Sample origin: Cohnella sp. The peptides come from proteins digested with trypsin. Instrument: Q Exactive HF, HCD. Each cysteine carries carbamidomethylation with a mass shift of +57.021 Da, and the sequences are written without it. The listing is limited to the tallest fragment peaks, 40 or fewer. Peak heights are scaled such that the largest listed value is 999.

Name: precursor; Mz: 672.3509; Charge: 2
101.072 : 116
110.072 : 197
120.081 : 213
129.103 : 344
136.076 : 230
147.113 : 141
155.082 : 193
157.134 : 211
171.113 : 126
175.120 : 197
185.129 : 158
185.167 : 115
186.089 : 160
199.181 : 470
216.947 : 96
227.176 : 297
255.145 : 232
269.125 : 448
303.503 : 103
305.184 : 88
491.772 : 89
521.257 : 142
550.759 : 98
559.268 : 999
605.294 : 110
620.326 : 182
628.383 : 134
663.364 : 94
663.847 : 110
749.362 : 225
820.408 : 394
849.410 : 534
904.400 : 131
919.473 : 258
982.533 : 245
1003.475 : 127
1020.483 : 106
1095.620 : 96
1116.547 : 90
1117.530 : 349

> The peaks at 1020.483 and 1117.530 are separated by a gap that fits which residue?
The separation is 97.047, consistent with proline (P) at residue mass 97.053.

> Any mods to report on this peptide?
None.

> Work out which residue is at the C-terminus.
Lysine [K].

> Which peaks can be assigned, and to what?
y1	147.113
y3	305.184
y6	605.294
y8	849.410
y10	1020.483
y11	1117.530
y11++	559.268
b2	227.176
y1-H2O	129.103
y11-NH3++	550.759
a2	199.181
int PG	155.082
int NA	186.089
int PGN	269.125
imm F	120.081

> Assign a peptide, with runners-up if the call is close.
1. LLPGNPFGENASK (prob. 99%)

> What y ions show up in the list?
y1, y3, y6, y8, y10 and y11.